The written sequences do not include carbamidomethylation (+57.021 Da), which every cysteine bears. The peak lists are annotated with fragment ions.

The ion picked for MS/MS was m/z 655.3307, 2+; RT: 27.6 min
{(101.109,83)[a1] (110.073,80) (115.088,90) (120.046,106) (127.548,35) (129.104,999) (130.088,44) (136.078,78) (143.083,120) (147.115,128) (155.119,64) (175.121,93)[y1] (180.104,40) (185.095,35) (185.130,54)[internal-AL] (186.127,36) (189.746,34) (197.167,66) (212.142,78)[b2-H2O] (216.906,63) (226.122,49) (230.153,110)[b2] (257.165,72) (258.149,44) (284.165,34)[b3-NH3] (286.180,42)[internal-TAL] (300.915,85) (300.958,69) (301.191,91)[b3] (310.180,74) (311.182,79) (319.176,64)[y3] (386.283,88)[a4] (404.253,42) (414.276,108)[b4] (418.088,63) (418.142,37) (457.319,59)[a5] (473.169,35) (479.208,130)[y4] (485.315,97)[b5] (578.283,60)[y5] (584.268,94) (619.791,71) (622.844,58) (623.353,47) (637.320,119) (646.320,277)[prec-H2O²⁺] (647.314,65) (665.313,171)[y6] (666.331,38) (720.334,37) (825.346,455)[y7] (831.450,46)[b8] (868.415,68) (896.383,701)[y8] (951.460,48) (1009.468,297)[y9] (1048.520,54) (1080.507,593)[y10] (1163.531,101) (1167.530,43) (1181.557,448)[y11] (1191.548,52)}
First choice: KTALACSVCGSR, probability 0.99
PTMs: only the fixed ones
Molecular formula: C51H92N18O18S2
Theoretical neutral mass: 1308.6278 Da
Intensity explained: 54%
Order not fixed by the main ion series: G10-S11

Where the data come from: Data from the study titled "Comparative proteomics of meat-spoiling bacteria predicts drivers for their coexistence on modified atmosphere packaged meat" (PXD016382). Sample conditions: material: bacterial cells; medium: meat simulation medium; time: exponential growth phase. Peptides were generated by digestion with trypsin. Fragment spectra were generated by HCD and measured on Q Exactive HF-X.